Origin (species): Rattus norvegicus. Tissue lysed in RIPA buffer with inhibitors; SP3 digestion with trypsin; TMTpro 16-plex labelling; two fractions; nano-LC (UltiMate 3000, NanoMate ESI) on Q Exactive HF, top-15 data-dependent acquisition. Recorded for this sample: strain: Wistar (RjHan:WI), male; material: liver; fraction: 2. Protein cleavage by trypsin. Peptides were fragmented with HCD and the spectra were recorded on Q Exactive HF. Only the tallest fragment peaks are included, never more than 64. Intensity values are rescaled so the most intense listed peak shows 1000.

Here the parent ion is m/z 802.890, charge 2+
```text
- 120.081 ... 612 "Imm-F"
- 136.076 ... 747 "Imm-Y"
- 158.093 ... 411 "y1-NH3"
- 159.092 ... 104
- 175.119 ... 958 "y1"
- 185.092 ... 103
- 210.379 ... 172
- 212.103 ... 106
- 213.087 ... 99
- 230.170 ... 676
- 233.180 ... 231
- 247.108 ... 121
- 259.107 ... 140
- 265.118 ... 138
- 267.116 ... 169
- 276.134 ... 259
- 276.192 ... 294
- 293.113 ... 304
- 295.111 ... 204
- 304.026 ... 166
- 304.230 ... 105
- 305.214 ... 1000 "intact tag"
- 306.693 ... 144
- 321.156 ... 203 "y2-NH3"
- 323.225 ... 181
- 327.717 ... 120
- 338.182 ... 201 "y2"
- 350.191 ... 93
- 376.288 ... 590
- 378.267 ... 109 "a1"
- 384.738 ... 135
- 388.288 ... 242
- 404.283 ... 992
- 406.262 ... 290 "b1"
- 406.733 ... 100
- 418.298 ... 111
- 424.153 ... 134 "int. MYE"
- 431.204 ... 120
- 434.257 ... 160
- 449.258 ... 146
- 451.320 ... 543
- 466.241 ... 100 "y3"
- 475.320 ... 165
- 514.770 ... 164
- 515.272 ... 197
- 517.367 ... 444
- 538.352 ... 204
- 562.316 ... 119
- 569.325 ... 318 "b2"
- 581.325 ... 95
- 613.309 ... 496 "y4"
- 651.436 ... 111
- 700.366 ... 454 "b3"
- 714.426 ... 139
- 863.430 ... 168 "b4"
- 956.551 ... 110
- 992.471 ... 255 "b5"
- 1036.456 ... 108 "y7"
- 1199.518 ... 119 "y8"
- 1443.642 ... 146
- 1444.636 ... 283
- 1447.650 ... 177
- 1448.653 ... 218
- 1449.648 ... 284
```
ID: [TMTpro]-TYMYEFQYR
Probability correct: 99%
Intensity explained: 40%
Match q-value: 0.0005
Residues the ladder does not order: none